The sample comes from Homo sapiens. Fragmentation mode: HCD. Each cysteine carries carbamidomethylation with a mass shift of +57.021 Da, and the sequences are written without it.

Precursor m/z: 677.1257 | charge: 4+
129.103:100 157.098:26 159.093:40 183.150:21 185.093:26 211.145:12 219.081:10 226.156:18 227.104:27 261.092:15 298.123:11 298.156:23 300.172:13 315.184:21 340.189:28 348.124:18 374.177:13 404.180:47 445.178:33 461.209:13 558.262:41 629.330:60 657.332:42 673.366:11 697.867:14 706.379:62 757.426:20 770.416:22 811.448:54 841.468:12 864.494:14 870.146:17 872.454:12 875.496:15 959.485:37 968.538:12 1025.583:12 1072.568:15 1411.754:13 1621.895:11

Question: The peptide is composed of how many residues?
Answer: Number of residues: 24.

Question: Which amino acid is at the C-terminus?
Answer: N, asparagine.

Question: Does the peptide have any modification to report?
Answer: Negative.

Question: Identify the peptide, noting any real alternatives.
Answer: PSMELVLWKPLPELLSDKPKPSSN
Conf.: very strong

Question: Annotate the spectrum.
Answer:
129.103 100 ?
157.098 26 a2
159.093 40 imm W
183.150 21 internal-PL-CO
185.093 26 b2
211.145 12 internal-PL
219.081 10 internal-SM
226.156 18 internal-KP
227.104 27 internal-PE
261.092 15 internal-ME
298.123 11 b3-H2O
298.156 23 ?
300.172 13 internal-LW
315.184 21 internal-WK
340.189 28 internal-LPE
348.124 18 internal-SME
374.177 13 internal-MEL
404.180 47 y4
445.178 33 b4
461.209 13 internal-SMEL
558.262 41 b5
629.330 60 y6
657.332 42 b6
673.366 11 ?
697.867 14 y13-NH3++
706.379 62 y13++
757.426 20 y7
770.416 22 b7
811.448 54 y15++
841.468 12 ?
864.494 14 ?
870.146 17 y23+++
872.454 12 y8
875.496 15 y16++
959.485 37 y9
968.538 12 y17++
1025.583 12 ?
1072.568 15 y10
1411.754 13 y13
1621.895 11 y15